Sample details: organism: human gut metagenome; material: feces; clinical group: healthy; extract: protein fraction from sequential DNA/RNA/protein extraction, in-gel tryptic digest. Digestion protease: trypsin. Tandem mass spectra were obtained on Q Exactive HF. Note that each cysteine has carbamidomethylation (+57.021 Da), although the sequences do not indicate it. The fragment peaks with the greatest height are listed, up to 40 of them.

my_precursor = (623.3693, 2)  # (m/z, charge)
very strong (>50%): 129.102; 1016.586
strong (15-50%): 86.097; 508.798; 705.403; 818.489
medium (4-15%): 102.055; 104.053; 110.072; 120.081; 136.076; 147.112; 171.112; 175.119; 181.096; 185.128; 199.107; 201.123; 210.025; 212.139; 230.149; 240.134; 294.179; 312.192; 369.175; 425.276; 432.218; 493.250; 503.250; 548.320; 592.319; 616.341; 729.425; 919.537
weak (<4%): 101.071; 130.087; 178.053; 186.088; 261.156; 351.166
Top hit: TKPTLLVNFGR - almost certain
Molecular formula: C57H96N16O15
Mass error: -0.0 ppm
Share of listed intensity explained: 55%
Backbone bonds with an ion: 7 of 10
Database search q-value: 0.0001
Neutral mass: 1244.724 Da
Order not shown by the fragments: T1-K2, N8-G10
Annotation: immonium L/I 86.097, immonium F 120.081, PT-CO internal 171.112, y1 175.119, PT-H2O internal 181.096, PT internal 199.107, b2-H2O 212.139, b2 230.149, PTL-H2O internal 294.179, PTL internal 312.192, PTLL internal 425.276, y4 493.250, y9^2 508.798, y5 592.319, y6 705.403, y7 818.489, y8 919.537, y9 1016.586